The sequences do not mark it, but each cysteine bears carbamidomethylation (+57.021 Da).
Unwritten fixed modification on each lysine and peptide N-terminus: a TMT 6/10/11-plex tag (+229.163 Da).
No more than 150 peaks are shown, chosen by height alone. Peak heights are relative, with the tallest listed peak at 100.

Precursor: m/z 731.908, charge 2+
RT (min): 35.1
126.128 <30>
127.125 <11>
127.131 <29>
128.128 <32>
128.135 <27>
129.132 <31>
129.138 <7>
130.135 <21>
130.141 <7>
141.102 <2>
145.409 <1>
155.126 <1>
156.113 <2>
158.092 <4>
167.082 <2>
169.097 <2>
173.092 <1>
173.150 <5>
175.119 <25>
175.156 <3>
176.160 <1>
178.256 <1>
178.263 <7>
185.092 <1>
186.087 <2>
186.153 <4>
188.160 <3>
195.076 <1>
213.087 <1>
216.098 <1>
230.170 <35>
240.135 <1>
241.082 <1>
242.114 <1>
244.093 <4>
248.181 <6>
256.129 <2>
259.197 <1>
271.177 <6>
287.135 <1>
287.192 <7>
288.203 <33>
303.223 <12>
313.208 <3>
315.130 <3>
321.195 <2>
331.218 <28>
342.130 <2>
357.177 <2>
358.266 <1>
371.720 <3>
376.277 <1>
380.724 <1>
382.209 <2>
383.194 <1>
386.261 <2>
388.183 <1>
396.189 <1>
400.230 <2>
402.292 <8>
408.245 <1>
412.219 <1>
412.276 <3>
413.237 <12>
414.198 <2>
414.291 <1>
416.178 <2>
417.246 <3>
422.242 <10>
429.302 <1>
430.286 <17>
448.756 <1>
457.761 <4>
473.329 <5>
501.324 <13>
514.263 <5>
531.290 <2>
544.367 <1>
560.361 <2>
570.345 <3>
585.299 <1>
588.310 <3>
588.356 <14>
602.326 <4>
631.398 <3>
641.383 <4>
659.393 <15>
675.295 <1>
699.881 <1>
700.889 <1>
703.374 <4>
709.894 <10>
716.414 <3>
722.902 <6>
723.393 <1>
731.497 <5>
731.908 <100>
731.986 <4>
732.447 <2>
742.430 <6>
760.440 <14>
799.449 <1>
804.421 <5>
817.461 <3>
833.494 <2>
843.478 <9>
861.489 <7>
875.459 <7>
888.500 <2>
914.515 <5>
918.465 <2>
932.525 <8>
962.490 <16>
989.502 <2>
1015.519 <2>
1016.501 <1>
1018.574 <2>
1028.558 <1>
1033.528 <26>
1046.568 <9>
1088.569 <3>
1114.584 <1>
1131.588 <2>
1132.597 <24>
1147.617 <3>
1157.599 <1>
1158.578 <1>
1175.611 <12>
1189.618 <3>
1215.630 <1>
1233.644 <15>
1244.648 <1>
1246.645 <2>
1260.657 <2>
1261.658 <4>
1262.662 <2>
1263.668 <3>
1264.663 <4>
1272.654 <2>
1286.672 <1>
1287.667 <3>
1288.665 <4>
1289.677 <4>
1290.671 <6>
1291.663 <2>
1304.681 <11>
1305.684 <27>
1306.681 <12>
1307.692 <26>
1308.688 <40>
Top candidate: TVASATTANEIR (99%)
Molecular formula: C58[13C]4H108N17[15N]O22
Calculated mass: 1461.7990 Da
Explained intensity: 69%
Cleavages seen: 11 of 11
Stretches of unproven order: none
Marked peaks:
126.128	reporter
127.125	reporter
127.131	reporter
128.128	reporter
128.135	reporter
129.132	reporter
129.138	reporter
130.135	reporter
130.141	reporter
158.092	y1-NH3
173.092	internal-AT
175.119	y1
186.087	internal-AN
216.098	internal-NE-CO
230.170	intact tag
244.093	internal-NE
271.177	y2-NH3
287.135	internal-TAN
288.203	y2
303.223	a1
315.130	internal-ANE
331.218	b1
357.177	internal-NEI
388.183	internal-TTAN
402.292	a2
412.276	b2-H2O
416.178	internal-TANE
417.246	y3
430.286	b2
473.329	a3
501.324	b3
514.263	y4-NH3
531.290	y4
560.361	a4
570.345	b4-H2O
585.299	y5-NH3
588.356	b4
602.326	y5
631.398	a5
641.383	b5-H2O
659.393	b5
703.374	y6
722.902	precursor-H2O²⁺
723.393	precursor-NH3²⁺
731.908	precursor²⁺
732.447	a6
742.430	b6-H2O
760.440	b6
804.421	y7
833.494	a7
843.478	b7-H2O
861.489	b7
875.459	y8
914.515	b8-H2O
932.525	b8
962.490	y9
1015.519	y10-H2O
1016.501	y10-NH3
1018.574	a9
1028.558	b9-H2O
1033.528	y10
1046.568	b9
1114.584	y11-H2O
1132.597	y11
1147.617	a10
1157.599	b10-H2O
1158.578	b10-NH3
1175.611	b10

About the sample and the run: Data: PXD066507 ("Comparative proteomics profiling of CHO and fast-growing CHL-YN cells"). The sample originates from Cricetulus griseus. Enzyme used for proteolysis: trypsin. Data were collected with HCD fragmentation on Orbitrap Fusion Lumos.